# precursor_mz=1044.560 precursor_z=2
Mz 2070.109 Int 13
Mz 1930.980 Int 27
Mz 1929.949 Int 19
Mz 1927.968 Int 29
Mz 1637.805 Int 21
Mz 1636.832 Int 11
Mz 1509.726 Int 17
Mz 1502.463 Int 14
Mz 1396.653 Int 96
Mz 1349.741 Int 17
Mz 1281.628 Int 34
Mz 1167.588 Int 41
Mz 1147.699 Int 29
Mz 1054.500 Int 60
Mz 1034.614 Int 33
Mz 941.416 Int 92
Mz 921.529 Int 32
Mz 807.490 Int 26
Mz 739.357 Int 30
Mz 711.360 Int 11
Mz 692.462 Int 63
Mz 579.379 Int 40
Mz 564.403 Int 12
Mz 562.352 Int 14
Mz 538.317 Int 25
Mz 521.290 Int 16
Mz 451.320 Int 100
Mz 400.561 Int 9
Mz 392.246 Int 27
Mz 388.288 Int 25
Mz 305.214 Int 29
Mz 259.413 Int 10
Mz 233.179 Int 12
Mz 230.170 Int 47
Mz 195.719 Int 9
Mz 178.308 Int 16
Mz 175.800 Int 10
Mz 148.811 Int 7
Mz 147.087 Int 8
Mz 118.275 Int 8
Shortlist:
- [TMTpro]-SEW[Dioxidation]SDLLNDLQK[TMTpro], probability 90%
Formula: C79[13C]14H148N18[15N]4O31
Monoisotopic mass: 2087.1032 Da
Matched intensity: 71%
Cleavages seen: 10 of 11
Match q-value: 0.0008
Order not fixed by the main ion series: S4-D5
Fragment matches: 451.32 y1 | 579.38 y2 | 692.46 y3 | 807.49 y4 | 921.53 y5 | 1034.61 y6 | 1147.70 y7 | 392.25 b1 | 521.29 b2 | 739.36 b3 | 941.42 b5 | 1054.50 b6 | 1167.59 b7 | 1281.63 b8 | 1396.65 b9 | 1509.73 b10 | 1637.81 b11 | 562.35 y2-NH3 | 711.36 a3 | 305.21 whole tag

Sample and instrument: The specimen is from Mus musculus. Proteins were digested with trypsin. Note that the instrument was Orbitrap Fusion Lumos.